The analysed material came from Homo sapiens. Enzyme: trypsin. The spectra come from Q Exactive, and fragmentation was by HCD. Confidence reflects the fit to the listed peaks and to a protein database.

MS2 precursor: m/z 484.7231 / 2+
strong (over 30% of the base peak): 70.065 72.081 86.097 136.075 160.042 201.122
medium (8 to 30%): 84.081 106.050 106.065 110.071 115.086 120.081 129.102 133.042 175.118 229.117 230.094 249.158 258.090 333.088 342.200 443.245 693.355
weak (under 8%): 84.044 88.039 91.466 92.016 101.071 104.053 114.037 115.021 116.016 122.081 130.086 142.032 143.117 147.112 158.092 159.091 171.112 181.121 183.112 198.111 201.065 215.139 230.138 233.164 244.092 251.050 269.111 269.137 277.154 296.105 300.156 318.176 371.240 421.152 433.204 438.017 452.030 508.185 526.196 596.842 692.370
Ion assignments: 106.05 [y(1)], 269.11 [y(2)], 526.20 [y(4)], 229.12 [b(2)], 342.20 [b(3)], 443.25 [b(4)], 508.19 [y(4)-H2O], 88.04 [a(1)], 201.12 [a(2)], 215.14 [LT internal], 230.09 [PC[+57.0215]-CO internal], 258.09 [PC[+57.0215] internal], 421.15 [PC[+57.0215]Y internal], 70.07 [imm(P)], 86.10 [imm(L/I)], 133.04 [imm(C(cam))], 136.08 [imm(Y)]
Interpretation: DLLTPC[+57.0215]YS
Chance of being right: 45%
Other contenders: anything else 55%
Precursor neutral mass: 967.432 Da